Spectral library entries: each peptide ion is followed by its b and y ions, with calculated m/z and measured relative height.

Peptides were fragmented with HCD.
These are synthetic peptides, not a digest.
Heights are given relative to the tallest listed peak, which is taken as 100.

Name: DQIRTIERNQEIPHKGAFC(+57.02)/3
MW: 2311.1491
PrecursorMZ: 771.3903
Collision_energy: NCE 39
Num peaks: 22
179.048 56 y1
244.093 33 b2
326.117 19 y2
357.177 3 b3
364.208 3 b6^2+
506.780 6 b8^2+
513.278 7 b4
563.802 7 b9^2+
582.270 15 y5
614.326 10 b5
627.831 13 b10^2+
692.352 100 b11^2+
719.329 4 y6
727.410 6 b6
748.894 31 b12^2+
797.421 10 b13^2+
816.382 7 y7
856.452 9 b7
865.950 22 b14^2+
929.998 5 b15^2+
958.508 1 b16^2+
1593.834 1 b13

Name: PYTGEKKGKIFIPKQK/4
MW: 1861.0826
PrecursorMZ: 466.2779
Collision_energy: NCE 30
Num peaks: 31
147.113 5 y1
250.663 25 y4^2+
261.123 15 b2
275.171 11 y2
307.205 2 y5^2+
362.171 6 b3
368.213 2 b10^3+
380.739 1 y6^2+
402.716 4 b7^2+
403.266 7 y3
417.236 13 b11^3+
438.959 10 y11^3+
454.931 23 b12^3+
487.282 2 b13^3+
500.319 100 y4
500.980 5 y13^3+
501.329 29 y8^2+
529.840 8 y9^2+
534.663 27 y14^3+
548.235 7 b5
572.666 4 b15^3+
589.017 32 y15^3+
593.887 5 y10^2+
613.403 8 y5
625.351 19 b11^2+
657.935 2 y11^2+
681.893 8 b12^2+
750.967 7 y13^2+
760.472 9 y6
801.490 4 y14^2+
873.556 3 y7

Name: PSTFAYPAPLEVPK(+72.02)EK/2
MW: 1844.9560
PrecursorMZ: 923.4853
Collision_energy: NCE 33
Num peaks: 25
147.113 4 y1
185.092 7 b2
276.155 1 y2
286.140 13 b3
433.208 11 b4
504.245 17 b5
506.290 3 y8^2+
573.324 100 y4
667.309 10 b6
671.866 1 y11^2+
672.393 14 y5
764.361 2 b7
801.435 6 y6
835.398 2 b8
850.432 1 b15^2+
914.519 1 y7
1011.572 25 y8
1045.535 1 b10
1082.609 7 y9
1174.578 1 b11
1179.662 62 y10
1273.646 1 b12
1342.725 12 y11
1413.762 5 y12
1560.831 1 y13

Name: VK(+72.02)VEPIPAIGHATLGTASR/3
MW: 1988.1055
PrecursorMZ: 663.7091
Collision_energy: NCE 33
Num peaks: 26
175.119 17 y1
300.192 62 b2
333.188 2 y3
399.260 17 b3
457.246 4 y9^2+
485.757 5 y10^2+
491.257 7 y5
528.303 4 b4
542.299 8 y11^2+
577.817 2 y12^2+
604.341 4 y6
626.344 100 y13^2+
642.869 7 b12^2+
682.886 4 y14^2+
705.389 12 y7
731.412 13 y15^2+
776.426 18 y8
795.934 5 y16^2+
845.468 4 y17^2+
913.485 13 y9
970.506 38 y10
1083.591 9 y11
1154.628 6 y12
1251.680 65 y13
1364.765 2 y14
1461.817 4 y15

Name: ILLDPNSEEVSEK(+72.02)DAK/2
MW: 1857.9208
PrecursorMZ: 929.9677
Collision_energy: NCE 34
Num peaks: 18
147.113 7 y1
218.150 13 y2
227.175 100 b2
333.177 12 y3
340.259 7 b3
455.286 15 b4
533.293 17 y4
662.336 11 y5
702.828 30 y12^2+
749.368 45 y6
848.436 24 y7
977.479 18 y8
1106.521 17 y9
1193.553 31 y10
1307.596 14 y11
1404.649 78 y12
1519.676 22 y13
1632.760 11 y14

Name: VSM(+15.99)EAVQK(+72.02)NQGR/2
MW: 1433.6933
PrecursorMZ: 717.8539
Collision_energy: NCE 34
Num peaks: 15
175.119 8 y1
187.108 5 b2
232.140 19 y2
334.143 8 b3
360.199 14 y3
463.186 10 b4
474.242 41 y4
534.223 19 b5
633.291 5 b6
674.358 47 y5
802.417 100 y6
901.485 84 y7
972.522 75 y8
1101.565 53 y9
1248.600 5 y10

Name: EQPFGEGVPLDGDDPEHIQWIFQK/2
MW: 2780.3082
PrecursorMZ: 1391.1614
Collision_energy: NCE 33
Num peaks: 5
258.108 98 b2
422.240 71 y3
844.384 46 b8
1325.700 95 y10
1937.939 100 y16

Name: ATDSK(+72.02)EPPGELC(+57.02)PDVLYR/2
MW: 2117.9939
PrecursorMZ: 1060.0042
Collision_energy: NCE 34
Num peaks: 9
175.119 86 y1
338.182 22 y2
375.151 15 b4
451.266 24 y3
550.335 100 y4
575.267 27 b5
704.310 12 b6
762.414 77 y6
1221.593 15 y10

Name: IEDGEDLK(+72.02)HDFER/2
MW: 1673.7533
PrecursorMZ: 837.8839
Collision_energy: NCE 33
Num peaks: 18
175.119 77 y1
243.134 52 b2
304.162 21 y2
358.161 22 b3
451.230 37 y3
566.257 46 y4
659.252 14 b6
659.307 56 y10^2+
703.316 100 y5
716.821 45 y11^2+
772.336 27 b7
781.342 23 y12^2+
903.432 71 y6
1016.516 47 y7
1131.543 50 y8
1317.607 23 y10
1432.634 61 y11
1561.677 20 y12

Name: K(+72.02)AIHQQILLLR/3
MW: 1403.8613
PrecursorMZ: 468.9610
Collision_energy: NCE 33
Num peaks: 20
175.119 52 y1
261.655 5 b4^2+
272.160 19 b2
288.203 21 y2
325.685 15 b5^2+
385.245 12 b3
389.714 20 b6^2+
401.287 56 y3
502.798 5 b8^2+
510.819 31 y8^2+
514.371 100 y4
522.303 14 b4
602.880 6 y10^2+
627.455 36 y5
650.362 19 b5
755.514 27 y6
778.421 24 b6
883.572 40 y7
891.505 7 b7
1020.631 6 y8

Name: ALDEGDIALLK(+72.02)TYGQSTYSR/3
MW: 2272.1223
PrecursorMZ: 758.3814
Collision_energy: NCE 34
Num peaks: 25
175.119 13 y1
185.128 25 b2
262.151 11 y2
300.155 20 b3
425.214 11 y3
429.198 3 b4
481.222 1 y8^2+
486.219 6 b5
526.262 12 y4
601.246 22 b6
613.294 33 y5
631.804 3 y10^2+
714.330 19 b7
741.353 18 y6
785.368 23 b8
798.374 99 y7
898.452 16 b9
961.437 68 y8
1011.536 7 b10
1062.485 100 y9
1211.652 1 b11
1262.601 37 y10
1375.685 14 y11
1488.769 6 y12
1559.806 4 y13